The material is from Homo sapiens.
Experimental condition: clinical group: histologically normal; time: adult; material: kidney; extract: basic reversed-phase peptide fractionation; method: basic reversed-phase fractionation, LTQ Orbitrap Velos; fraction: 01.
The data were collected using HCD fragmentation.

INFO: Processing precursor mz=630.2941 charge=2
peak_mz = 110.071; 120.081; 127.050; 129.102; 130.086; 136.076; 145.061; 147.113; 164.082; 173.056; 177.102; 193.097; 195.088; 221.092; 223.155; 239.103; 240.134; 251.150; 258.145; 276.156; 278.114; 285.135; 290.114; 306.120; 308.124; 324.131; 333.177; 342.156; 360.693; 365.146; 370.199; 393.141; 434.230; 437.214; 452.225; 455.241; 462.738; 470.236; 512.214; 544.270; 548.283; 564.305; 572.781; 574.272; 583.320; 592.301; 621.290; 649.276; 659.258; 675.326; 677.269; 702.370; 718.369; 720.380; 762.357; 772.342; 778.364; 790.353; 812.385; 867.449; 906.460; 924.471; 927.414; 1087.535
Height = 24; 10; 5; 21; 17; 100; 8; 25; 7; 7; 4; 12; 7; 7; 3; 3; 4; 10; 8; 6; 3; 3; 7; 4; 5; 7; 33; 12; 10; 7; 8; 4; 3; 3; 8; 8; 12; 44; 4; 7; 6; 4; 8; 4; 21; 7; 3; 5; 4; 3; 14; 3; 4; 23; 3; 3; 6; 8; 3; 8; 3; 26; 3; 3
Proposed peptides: {"N(+0.98)GYGFHLHGEK": "confident, 99%"}
PTMs: deamidation on N1 | Formula: C57H78N16O17 | Error: +0.4 ppm | Intensity explained: 88% | Cleavages seen: 10 of 10 | Species: Homo sapiens | Measured neutral mass: 1258.574 Da
Interpreted peaks:
* 110.071 = imm. H
* 120.081 = imm. F
* 129.102 = y1-H2O
* 130.086 = y1-NH3
* 136.076 = imm. Y
* 145.061 = a2
* 147.113 = y1
* 173.056 = b2
* 193.097 = internal-GY-CO
* 195.088 = internal-HG
* 221.092 = internal-GY
* 223.155 = internal-HL-CO
* 251.150 = internal-HL
* 258.145 = y2-H2O
* 276.156 = y2
* 278.114 = internal-GYG
* 285.135 = internal-FH
* 306.120 = internal-HGE-H2O
* 308.124 = a3
* 324.131 = internal-HGE
* 333.177 = y3
* 342.156 = internal-GFH
* 360.693 = y6²⁺
* 365.146 = a4
* 393.141 = b4
* 434.230 = y7²⁺
* 437.214 = internal-LHGE
* 452.225 = y4-H2O
* 455.241 = internal-GFHL
* 462.738 = y8²⁺
* 470.236 = y4
* 544.270 = y9²⁺
* 572.781 = y10²⁺
* 583.320 = y5
* 621.290 = precursor-H2O²⁺
* 649.276 = a6
* 659.258 = b6-H2O
* 677.269 = b6
* 702.370 = y6-H2O
* 720.380 = y6
* 762.357 = a7
* 772.342 = b7-H2O
* 790.353 = b7
* 867.449 = y7
* 906.460 = y8-H2O
* 924.471 = y8
* 927.414 = b8
* 1087.535 = y9